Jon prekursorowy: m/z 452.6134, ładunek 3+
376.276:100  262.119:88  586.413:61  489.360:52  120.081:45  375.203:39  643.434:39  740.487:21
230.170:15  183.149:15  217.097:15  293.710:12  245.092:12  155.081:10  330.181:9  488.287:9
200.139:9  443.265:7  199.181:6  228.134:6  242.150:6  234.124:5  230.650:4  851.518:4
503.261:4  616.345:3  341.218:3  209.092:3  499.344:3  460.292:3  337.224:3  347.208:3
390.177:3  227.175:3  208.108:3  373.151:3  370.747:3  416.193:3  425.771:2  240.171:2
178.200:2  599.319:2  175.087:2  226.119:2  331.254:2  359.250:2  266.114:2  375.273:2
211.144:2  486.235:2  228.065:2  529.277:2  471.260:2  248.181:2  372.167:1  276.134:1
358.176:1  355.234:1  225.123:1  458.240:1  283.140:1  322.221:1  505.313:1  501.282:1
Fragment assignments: F immonium 120.081, int(PG) 155.081, int(PI-CO) 183.149, int(II-CO) 199.181, int(NI-CO) 200.139, int(PI) 211.144, int(QP) 226.119, int(II) 227.175, int(NI) 228.134, intact tag 230.170, a2+ 234.124, int(IQ) 242.150, b2-NH3+ 245.092, b2+ 262.119, int(QPG) 283.140, y3++ 293.710, y4++ 322.221, int(NII) 341.218, a3+ 347.208, int(IIQ) 355.234, b3-NH3+ 358.176, y1-NH3+ 359.250, y5++ 370.747, b3+ 375.203, y1+ 376.276, a4+ 460.292, b4-NH3+ 471.260, b4+ 488.287, y2+ 489.360, y3+ 586.413, b5-NH3+ 599.319, b5+ 616.345, y4+ 643.434, y5+ 740.487, y6-NH3+ 851.518
Hits:
1. FNIIQPGPIK(+229.16) (99%)
Mods: a TMT 6/10/11-plex tag on K10
Matched intensity: 87%
Cleavages seen: 8 of 9
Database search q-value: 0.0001
Observed mass: 1354.818 Da

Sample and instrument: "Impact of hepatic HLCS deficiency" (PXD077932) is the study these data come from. Organism: Mus musculus. Recorded for this sample: run type: fraction series; material: liver; genotype: Hlcs floxed; time: 24 h fasted; tmt mix: eGFP-injected control and iCre-injected Hlcs liver knockout; fraction: 7. The digestion used trypsin. Fragmentation was carried out by HCD, with Orbitrap Fusion Lumos as the instrument.